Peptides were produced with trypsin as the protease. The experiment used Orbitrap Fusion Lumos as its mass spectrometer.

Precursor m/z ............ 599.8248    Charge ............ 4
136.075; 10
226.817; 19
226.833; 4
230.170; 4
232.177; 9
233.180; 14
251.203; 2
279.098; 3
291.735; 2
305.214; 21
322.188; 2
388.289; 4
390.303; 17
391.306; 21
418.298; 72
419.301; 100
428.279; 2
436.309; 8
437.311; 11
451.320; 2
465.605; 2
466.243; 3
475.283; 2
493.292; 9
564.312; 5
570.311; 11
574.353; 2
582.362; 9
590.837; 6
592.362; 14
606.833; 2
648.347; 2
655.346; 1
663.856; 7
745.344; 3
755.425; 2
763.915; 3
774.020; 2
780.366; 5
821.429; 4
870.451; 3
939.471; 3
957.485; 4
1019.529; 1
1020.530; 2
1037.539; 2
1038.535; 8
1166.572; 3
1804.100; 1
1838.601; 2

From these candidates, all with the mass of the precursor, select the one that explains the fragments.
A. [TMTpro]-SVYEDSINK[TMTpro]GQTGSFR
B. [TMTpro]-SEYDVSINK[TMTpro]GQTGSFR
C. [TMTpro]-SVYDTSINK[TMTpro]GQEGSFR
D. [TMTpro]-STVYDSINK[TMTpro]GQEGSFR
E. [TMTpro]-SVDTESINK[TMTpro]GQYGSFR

[TMTpro]-STVYDSINK[TMTpro]GQEGSFR, listed as D. Matched b and y ions per candidate: 2 for A, 2 for B, 8 for C, 12 for D and 2 for E.

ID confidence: confident
Ion assignments: 322.188 is y2+, 466.243 is y4+, 780.366 is y7+, 606.833 is y8++, 663.856 is y9++, 763.915 is y11++, 821.429 is y12++, 493.292 is b2+, 592.362 is b3+, 755.425 is b4+, 870.451 is b5+, 957.485 is b6+, 655.346 is y9-NH3++, 475.283 is b2-H2O+, 574.353 is b3-H2O+, 939.471 is b6-H2O+, 136.075 is imm Y, 305.214 is cleaved tag